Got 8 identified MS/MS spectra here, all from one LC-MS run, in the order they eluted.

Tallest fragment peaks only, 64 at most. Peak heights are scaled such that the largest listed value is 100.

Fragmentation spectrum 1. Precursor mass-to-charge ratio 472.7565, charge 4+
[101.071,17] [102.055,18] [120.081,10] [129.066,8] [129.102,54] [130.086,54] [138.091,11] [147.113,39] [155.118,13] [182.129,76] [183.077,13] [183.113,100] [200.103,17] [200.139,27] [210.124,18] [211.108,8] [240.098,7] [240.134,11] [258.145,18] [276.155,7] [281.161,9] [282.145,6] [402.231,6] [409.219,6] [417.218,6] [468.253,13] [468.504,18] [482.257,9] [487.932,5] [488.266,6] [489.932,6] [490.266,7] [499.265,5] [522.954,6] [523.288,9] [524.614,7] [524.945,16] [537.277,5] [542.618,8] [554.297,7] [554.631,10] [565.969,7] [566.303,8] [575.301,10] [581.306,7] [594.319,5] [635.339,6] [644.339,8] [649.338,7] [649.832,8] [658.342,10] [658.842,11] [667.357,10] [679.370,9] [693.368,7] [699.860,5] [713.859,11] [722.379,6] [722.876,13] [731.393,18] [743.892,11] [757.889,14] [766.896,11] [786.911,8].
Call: QVAQQEAERARFVVEK
Confidence: probable
Other contenders: -
Mods: none
Chemical formula: C81H134N26O26
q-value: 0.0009
Precursor neutral mass: 1886.997 Da
Ions assigned: 101.071: a(1); 102.055: imm(E); 120.081: imm(F); 129.102: y(1)-H2O; 130.086: y(1)-NH3; 147.113: y(1); 200.139: a(2); 210.124: b(2)-H2O; 211.108: b(2)-NH3; 258.145: y(2)-H2O; 276.155: y(2); 281.161: b(3)-H2O; 282.145: b(3)-NH3; 402.231: y(10) 3+; 409.219: b(4)-H2O; 468.253: prec-H2O 4+; 468.504: prec-NH3 4+; 487.932: y(12) 3+; 488.266: y(12) 3+ 13C; 537.277: b(5)-H2O; 554.297: y(14) 3+; 554.631: y(14) 3+ 13C; 581.306: b(15) 3+; 722.876: y(12)-NH3 2+; 731.393: y(12) 2+; 786.911: y(13)-NH3 2+

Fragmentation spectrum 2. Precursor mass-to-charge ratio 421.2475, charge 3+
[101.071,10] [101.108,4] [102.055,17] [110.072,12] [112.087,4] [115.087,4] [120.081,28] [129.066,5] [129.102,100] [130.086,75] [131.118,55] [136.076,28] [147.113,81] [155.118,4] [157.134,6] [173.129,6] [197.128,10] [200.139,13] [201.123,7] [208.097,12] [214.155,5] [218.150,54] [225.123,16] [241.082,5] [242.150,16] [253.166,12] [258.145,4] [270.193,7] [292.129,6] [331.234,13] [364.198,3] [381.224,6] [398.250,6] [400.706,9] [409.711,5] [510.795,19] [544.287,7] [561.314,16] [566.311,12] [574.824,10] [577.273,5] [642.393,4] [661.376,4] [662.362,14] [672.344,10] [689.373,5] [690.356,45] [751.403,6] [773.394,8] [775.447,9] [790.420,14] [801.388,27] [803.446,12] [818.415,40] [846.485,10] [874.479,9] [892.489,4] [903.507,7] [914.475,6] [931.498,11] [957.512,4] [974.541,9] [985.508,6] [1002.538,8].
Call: LQLRYQEIAK
Confidence: confident
Other contenders: -
Mods: none
Chemical formula: C57H96N16O16
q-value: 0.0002
Precursor neutral mass: 1260.721 Da
Ions assigned: 101.071: imm(Q); 101.108: imm(K); 102.055: imm(E); 112.087: imm(R-NH3); 129.102: y(1)-H2O; 130.086: y(1)-NH3; 136.076: imm(Y); 147.113: y(1); 200.139: y(2)-H2O; 201.123: y(2)-NH3; 214.155: a(2); 218.150: y(2); 225.123: b(2)-NH3; 242.150: b(2); 331.234: y(3); 398.250: int QLR; 510.795: y(8) 2+; 561.314: int QLRY; 566.311: y(9)-NH3 2+; 574.824: y(9) 2+; 577.273: int RYQE; 751.403: y(6); 903.507: a(7); 914.475: b(7)-NH3; 931.498: b(7)

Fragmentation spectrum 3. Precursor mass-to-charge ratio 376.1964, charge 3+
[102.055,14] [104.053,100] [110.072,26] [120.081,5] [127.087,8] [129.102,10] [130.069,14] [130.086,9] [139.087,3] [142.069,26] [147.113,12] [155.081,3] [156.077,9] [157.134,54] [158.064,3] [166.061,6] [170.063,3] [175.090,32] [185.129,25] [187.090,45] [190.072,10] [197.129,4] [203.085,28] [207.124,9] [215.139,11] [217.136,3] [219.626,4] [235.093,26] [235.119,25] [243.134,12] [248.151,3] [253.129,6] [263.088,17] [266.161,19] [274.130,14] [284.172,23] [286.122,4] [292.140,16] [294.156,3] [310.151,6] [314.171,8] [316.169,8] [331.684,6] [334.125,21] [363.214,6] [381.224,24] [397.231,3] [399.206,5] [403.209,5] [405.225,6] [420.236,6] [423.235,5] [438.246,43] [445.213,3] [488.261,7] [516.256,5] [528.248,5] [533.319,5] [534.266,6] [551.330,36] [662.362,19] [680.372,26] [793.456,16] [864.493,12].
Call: MMALELGPHK
Confidence: confident
Other contenders: -
Mods: none
Chemical formula: C49H83N13O13S2
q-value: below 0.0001
Precursor neutral mass: 1125.567 Da
Ions assigned: 102.055: imm(E); 104.053: imm(M); 110.072: imm(H); 127.087: int GP-CO; 129.102: y(1)-H2O; 130.086: y(1)-NH3; 147.113: y(1); 155.081: int GP; 157.134: int AL-CO; 175.090: int MA-CO; 185.129: int AL; 203.085: int MA; 207.124: int PH-CO; 215.139: int LE-CO; 219.626: y(4) 2+; 235.093: a(2); 235.119: int PH; 243.134: int LE; 263.088: b(2); 266.161: y(2)-H2O; 284.172: y(2); 292.140: int GPH; 314.171: int ALE; 316.169: int MAL; 331.684: y(6)-H2O 2+; 334.125: b(3); 363.214: y(3)-H2O; 381.224: y(3); 397.231: y(7) 2+; 405.225: int LGPH; 420.236: y(4)-H2O; 438.246: y(4); 445.213: int MALE; 551.330: y(5); 662.362: y(6)-H2O; 680.372: y(6); 793.456: y(7); 864.493: y(8)

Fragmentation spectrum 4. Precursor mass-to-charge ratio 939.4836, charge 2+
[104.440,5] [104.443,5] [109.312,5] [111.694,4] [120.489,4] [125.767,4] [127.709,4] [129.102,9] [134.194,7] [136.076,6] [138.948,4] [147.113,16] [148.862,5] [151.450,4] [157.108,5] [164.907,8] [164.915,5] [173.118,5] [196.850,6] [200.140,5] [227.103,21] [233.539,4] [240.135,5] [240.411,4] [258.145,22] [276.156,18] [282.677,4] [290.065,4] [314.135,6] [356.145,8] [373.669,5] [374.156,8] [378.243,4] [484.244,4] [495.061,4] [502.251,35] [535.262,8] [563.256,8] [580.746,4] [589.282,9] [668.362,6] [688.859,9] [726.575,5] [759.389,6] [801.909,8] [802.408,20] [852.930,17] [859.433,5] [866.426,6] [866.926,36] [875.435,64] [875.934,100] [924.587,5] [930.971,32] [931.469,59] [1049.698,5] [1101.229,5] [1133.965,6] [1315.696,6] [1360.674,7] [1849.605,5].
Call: RYNERVMGLGLSPEEK
Confidence: probable
Other contenders: -
Mods: none
Chemical formula: C80H132N24O26S
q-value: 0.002
Precursor neutral mass: 1876.953 Da
Ions assigned: 129.102: y(1)-H2O; 136.076: imm(Y); 147.113: y(1); 258.145: y(2)-H2O; 276.156: y(2); 314.135: int SPE; 356.145: int PEE; 484.244: y(4)-H2O; 502.251: y(4); 535.262: a(4); 563.256: b(4); 589.282: y(5); 688.859: b(12) 2+; 759.389: y(7); 801.909: b(14) 2+; 866.426: b(15) 2+; 930.971: prec-NH3 2+; 931.469: prec-NH3 2+ 13C; 1315.696: y(12)

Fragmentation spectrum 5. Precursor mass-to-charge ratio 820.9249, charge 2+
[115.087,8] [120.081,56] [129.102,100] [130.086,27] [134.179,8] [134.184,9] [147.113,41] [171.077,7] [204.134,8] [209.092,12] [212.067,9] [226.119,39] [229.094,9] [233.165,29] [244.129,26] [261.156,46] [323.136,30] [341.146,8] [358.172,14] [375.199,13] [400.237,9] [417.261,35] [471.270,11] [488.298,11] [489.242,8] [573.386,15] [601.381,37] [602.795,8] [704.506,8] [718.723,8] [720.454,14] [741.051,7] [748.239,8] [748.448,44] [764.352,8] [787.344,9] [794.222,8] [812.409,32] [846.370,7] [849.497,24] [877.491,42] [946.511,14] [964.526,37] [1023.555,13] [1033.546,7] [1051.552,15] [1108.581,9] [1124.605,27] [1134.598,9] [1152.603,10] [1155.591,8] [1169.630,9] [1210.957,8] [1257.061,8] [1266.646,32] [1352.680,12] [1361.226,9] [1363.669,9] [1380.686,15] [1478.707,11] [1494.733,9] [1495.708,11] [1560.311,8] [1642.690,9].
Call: FIRALFESSTNNNK
Confidence: confident
Other contenders: -
Mods: none
Chemical formula: C72H113N21O23
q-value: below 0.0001
Precursor neutral mass: 1639.835 Da
Ions assigned: 120.081: imm(F); 129.102: y(1)-H2O; 130.086: y(1)-NH3; 147.113: y(1); 229.094: int NN; 233.165: a(2); 244.129: y(2)-NH3; 261.156: b(2); 358.172: y(3)-NH3; 375.199: y(3); 400.237: b(3)-NH3; 417.261: b(3); 471.270: b(4)-NH3; 488.298: b(4); 489.242: y(4); 573.386: a(5); 601.381: b(5); 720.454: a(6); 748.448: b(6); 764.352: y(7); 812.409: prec-NH3 2+; 849.497: a(7); 877.491: b(7); 946.511: b(8)-H2O; 964.526: b(8); 1023.555: a(9); 1033.546: b(9)-H2O; 1051.552: b(9); 1124.605: a(10); 1134.598: b(10)-H2O; 1152.603: b(10); 1266.646: b(11); 1363.669: b(12)-NH3; 1380.686: b(12); 1494.733: b(13)

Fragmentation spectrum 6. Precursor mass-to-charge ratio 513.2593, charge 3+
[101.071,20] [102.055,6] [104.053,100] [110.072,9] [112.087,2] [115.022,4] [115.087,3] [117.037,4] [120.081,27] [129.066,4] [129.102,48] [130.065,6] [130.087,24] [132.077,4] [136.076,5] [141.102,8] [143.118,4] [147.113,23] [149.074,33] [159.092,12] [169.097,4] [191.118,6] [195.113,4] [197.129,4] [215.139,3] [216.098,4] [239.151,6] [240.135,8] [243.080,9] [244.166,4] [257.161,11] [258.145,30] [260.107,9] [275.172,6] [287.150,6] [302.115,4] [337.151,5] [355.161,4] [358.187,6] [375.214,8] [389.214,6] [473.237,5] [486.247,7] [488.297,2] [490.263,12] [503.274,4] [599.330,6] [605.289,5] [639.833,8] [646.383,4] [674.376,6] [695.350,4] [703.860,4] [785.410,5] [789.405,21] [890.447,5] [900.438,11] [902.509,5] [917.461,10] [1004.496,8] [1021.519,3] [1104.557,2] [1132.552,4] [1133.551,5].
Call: MQAFRIWDTNQK
Confidence: confident
Other contenders: -
Mods: none
Chemical formula: C68H104N20O19S
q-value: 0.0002
Precursor neutral mass: 1536.756 Da
Ions assigned: 101.071: imm(Q); 104.053: imm(M); 112.087: imm(R-NH3); 120.081: imm(F); 129.102: y(1)-H2O; 130.087: y(1)-NH3; 147.113: y(1); 159.092: imm(W); 195.113: y(3) 2+; 216.098: int TN; 243.080: b(2)-NH3; 257.161: y(2)-H2O; 258.145: y(2)-NH3; 260.107: b(2); 275.172: y(2); 302.115: int WD; 375.214: int AFR; 389.214: y(3); 473.237: y(4)-NH3; 488.297: int AFRI; 490.263: y(4); 503.274: int QAFR; 605.289: y(5); 639.833: y(10) 2+; 695.350: y(11)-NH3 2+; 703.860: y(11) 2+

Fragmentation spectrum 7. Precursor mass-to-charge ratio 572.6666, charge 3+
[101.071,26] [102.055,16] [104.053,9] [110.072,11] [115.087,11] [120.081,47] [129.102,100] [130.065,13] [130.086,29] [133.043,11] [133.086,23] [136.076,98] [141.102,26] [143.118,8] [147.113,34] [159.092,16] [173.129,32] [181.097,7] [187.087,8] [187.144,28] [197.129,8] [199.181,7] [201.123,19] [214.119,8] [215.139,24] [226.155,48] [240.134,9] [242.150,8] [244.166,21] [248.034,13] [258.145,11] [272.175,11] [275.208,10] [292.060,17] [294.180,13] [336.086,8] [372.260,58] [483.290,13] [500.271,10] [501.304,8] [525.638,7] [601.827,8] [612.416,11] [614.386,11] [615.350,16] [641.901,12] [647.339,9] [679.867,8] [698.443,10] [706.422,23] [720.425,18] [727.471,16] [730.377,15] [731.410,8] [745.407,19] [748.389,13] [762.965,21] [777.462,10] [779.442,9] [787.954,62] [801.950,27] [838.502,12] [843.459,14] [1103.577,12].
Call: KEELFTLQLIEPKK
Confidence: probable
Other contenders: -
Mods: none
Chemical formula: C80H134N18O23
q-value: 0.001
Precursor neutral mass: 1714.978 Da
Ions assigned: 101.071: imm(Q); 102.055: imm(E); 120.081: imm(F); 129.102: y(1)-H2O; 130.086: y(1)-NH3; 147.113: y(1); 240.134: b(2)-H2O; 242.150: y(4)-H2O 2+; 258.145: b(2); 275.208: y(2); 372.260: y(3); 483.290: y(4)-H2O; 500.271: b(4); 501.304: y(4); 614.386: y(5); 647.339: b(5); 727.471: y(6); 730.377: b(6)-H2O; 748.389: b(6); 838.502: y(7)-NH3; 843.459: b(7)-H2O

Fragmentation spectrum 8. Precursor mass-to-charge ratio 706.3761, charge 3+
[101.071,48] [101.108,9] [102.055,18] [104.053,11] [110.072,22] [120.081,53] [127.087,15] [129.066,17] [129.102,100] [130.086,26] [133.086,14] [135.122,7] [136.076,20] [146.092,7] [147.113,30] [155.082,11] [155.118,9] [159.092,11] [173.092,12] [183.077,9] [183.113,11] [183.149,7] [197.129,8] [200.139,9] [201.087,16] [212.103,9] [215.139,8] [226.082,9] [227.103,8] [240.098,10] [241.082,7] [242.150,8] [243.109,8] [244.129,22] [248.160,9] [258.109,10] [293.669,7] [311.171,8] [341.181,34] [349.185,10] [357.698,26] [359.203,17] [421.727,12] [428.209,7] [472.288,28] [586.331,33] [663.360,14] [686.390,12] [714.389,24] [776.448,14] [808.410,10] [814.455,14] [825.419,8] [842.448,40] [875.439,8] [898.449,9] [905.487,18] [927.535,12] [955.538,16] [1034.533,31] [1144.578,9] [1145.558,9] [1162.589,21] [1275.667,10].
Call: RTTLNQQIQEELC[+57.0215]RVTK
Confidence: confident
Other contenders: -
Mods: carbamidomethylation on C13
Chemical formula: C87H153N29O30S
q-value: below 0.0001
Precursor neutral mass: 2116.106 Da
Ions assigned: 101.071: imm(Q); 101.108: imm(K); 102.055: imm(E); 129.102: y(1)-H2O; 130.086: y(1)-NH3; 147.113: y(1); 248.160: y(2); 293.669: b(5) 2+; 349.185: b(6)-NH3 2+; 357.698: b(6) 2+; 359.203: b(3); 421.727: b(7) 2+; 472.288: b(4); 586.331: b(5); 663.360: y(5); 686.390: a(6); 714.389: b(6); 776.448: y(6); 814.455: a(7); 825.419: b(7)-NH3; 842.448: b(7); 905.487: y(7); 927.535: a(8); 955.538: b(8); 1034.533: y(8); 1144.578: y(9)-H2O; 1145.558: y(9)-NH3; 1162.589: y(9); 1275.667: y(10)

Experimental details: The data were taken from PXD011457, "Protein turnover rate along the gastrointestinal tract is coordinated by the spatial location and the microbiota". This sample is of Mus musculus origin. Protease for the digest: trypsin. Ions fragmented via HCD.